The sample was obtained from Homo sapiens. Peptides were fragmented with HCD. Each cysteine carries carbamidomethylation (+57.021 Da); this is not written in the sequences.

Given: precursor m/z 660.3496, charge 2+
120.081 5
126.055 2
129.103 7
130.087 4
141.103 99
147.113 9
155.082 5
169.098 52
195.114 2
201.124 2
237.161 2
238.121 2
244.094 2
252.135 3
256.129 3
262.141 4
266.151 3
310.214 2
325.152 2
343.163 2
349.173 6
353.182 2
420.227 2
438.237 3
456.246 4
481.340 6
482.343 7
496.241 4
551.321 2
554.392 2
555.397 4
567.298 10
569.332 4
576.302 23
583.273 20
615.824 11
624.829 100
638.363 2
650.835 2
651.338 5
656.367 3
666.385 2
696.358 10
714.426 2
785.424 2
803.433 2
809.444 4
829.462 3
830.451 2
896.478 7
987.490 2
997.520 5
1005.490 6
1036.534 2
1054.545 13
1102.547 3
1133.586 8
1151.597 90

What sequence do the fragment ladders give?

The precursor at m/z 660.3496, charge 2+, has a neutral mass of 1318.685 Da.

y series from the C-terminal end, starting value H2O + H+ (19.018):
y1 147.113: +128.095 = K
y2 262.141: +115.028 = D
y3 349.173: +87.032 = S
y4 496.241: +147.068 = F
y5 583.273: +87.032 = S
y6 696.358: +113.085 = L/I
y7 809.444: +113.086 = L/I
y8 896.478: +87.034 = S
y9 997.520: +101.042 = T
y10 1054.545: +57.025 = G
y11 1151.597: +97.052 = P
Intact peptide (MH+) less the final y ion: 168.09 = maybe A + P; order not shown

b fragments, read from the N-terminus, starting with one proton (1.007):
b2 169.098: +168.091 = maybe A + P; order not shown
b3 266.151: +97.053 = P

Putting the steps together: [gap 168.091]PGTSLLSFSDK. This is not a full sequence. L is written for L/I.

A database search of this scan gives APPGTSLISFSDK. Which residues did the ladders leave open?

168.091 Da is AP, whose residues add up to 168.090.
The peptide's calculated mass is 1318.677 Da.

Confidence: 0.99
Marked peaks:
m/z 120.081: immonium F
m/z 129.103: y1-H2O
m/z 130.087: y1-NH3
m/z 141.103: a2
m/z 147.113: y1
m/z 155.082: internal PG
m/z 169.098: b2
m/z 195.114: internal PP
m/z 201.124: internal SL
m/z 238.121: internal PGT-H2O
m/z 252.135: internal PPG
m/z 256.129: internal PGT
m/z 262.141: y2
m/z 266.151: b3
m/z 343.163: internal PGTS
m/z 349.173: y3
m/z 353.182: internal PPGT
m/z 456.246: internal PGTSL
m/z 496.241: y4
m/z 567.298: y11-H2O++
m/z 569.332: internal PGTSLI
m/z 576.302: y11++
m/z 583.273: y5
m/z 615.824: y12-H2O++
m/z 624.829: y12++
m/z 651.338: p-H2O++
m/z 696.358: y6
m/z 809.444: y7
m/z 896.478: y8
m/z 997.520: y9
m/z 1036.534: y10-H2O
m/z 1054.545: y10
m/z 1133.586: y11-H2O
m/z 1151.597: y11